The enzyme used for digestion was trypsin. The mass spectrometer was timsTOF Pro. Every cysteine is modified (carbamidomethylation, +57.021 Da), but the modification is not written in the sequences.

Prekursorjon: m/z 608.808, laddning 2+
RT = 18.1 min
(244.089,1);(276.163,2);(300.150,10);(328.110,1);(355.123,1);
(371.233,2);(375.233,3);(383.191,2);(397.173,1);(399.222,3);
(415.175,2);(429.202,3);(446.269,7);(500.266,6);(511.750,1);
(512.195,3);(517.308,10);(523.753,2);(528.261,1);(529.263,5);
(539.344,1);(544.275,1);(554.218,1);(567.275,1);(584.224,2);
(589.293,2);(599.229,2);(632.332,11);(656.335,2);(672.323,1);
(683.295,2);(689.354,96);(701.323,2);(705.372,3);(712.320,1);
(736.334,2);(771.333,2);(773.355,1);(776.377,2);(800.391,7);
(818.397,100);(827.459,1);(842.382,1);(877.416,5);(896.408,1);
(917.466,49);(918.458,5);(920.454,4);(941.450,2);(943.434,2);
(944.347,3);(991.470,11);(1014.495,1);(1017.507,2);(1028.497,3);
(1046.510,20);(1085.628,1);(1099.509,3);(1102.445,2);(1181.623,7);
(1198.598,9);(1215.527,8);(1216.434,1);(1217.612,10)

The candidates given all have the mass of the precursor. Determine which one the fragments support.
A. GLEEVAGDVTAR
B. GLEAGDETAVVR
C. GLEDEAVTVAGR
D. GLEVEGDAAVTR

D, which is GLEVEGDAAVTR.

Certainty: 99%
Annotation: 244.09 [int GDA], 276.16 [y2], 300.15 [b3], 375.23 [y3], 399.22 [b4], 446.27 [y4], 500.27 [a5], 517.31 [y5], 523.75 [y10^2+], 528.26 [b5], 567.28 [b6-H2O], 632.33 [y6], 672.32 [y7-NH3], 689.35 [y7], 771.33 [b8], 800.39 [y8-H2O], 818.40 [y8], 842.38 [b9], 917.47 [y9], 941.45 [b10], 1028.50 [y10-H2O], 1046.51 [y10]